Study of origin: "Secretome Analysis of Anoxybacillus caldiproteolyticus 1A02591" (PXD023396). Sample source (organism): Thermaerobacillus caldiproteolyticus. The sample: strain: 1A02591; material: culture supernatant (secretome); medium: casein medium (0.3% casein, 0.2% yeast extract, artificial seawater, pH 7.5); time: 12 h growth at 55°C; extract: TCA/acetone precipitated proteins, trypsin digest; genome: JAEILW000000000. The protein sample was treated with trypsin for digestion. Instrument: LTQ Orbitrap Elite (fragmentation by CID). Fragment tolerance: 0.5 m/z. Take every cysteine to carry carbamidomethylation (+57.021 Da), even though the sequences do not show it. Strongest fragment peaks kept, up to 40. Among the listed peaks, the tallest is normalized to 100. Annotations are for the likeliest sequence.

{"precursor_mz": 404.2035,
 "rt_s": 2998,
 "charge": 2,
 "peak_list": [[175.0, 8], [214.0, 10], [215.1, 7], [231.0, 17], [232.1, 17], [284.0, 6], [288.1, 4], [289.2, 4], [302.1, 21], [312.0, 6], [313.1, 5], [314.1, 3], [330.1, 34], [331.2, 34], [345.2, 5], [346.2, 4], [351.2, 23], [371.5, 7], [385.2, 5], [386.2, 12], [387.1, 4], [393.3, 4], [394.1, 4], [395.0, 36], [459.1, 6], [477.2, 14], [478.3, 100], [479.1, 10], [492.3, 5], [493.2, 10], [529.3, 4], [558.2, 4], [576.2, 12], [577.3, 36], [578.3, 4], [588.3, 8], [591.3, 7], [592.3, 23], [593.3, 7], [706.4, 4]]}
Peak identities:
175.0  y1+ +R
232.1  y2+ +G
331.2  y3+ +V
478.3  y4+ +F
577.3  y5+ +V
289.2  y5++
231.0  b2+ +N(+0.98)D
330.1  b3+ +V
477.2  b4+ +F
576.2  b5+ +V
214.0  b2-NH3+
312.0  b3-H2O+
459.1  b4-H2O+
558.2  b5-H2O+
302.1  a3+
395.0  p-H2O++
479.1  y4+ isotope
578.3  y5+ isotope
Peptide: N(+0.98)DVFVGR
How sure: 99%
Modified residues: deamidation on N1
Calculated mass: 806.3923 Da
Protein: Aspartate-semialdehyde dehydrogenase (asd, A0A7W0BXE3)
Protein positions: 300-306
Taxon: Thermaerobacillus caldiproteolyticus
Stretches of unproven order: N1-D2